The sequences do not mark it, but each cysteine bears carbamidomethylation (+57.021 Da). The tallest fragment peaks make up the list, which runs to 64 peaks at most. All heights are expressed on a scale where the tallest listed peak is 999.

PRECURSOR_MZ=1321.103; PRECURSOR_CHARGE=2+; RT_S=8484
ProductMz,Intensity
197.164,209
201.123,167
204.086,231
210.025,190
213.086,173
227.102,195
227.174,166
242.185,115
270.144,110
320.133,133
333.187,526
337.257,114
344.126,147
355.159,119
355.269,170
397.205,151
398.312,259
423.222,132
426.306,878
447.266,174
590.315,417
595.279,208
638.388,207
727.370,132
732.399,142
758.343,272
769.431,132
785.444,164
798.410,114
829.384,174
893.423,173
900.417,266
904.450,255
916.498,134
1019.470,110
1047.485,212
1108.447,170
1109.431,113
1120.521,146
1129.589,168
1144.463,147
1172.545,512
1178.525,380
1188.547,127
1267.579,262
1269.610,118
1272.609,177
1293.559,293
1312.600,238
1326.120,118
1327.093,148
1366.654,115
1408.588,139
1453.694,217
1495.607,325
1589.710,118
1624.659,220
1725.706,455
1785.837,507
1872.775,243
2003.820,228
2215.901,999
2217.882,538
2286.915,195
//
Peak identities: 333.187 = y3 +SAR | 595.279 = y5 +FD | 758.343 = y6 +Y | 829.384 = y7 +A | 900.417 = y8 +A | 1047.485 = y9 +F | 1178.525 = y10 +M | 1293.559 = y11 +D | 1408.588 = y12 +D | 1495.607 = y13 +S | 1624.659 = y14 +E | 1725.706 = y15 +T | 1872.775 = y16 +F | 2003.820 = y17 +M | 2215.901 = y19 +PD | 1108.447 = y19++ | 2286.915 = y20 +A | 242.185 = b2 +KL | 355.269 = b3 +L | 426.306 = b4 +A | 638.388 = b6 +PD | 769.431 = b7 +M | 916.498 = b8 +F | 337.257 = b3-H2O | 398.312 = a4 | 1312.600 = p-NH3++ | 213.086 = internal PD | 227.174 = internal LL | 344.126 = internal PDM | 397.205 = internal LAPD
Proposed sequence: KLLAPDMFTESDDMFAAYFDSAR 50%; alternatively KILAPDMFTESDDMFAAYFDSAR 50%
The sequence fits with Ile and with Leu.
Neutral mass: 2640.191 Da

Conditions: The study's record names Homo sapiens and Mus musculus. Protease for the digest: trypsin. Run on Q Exactive.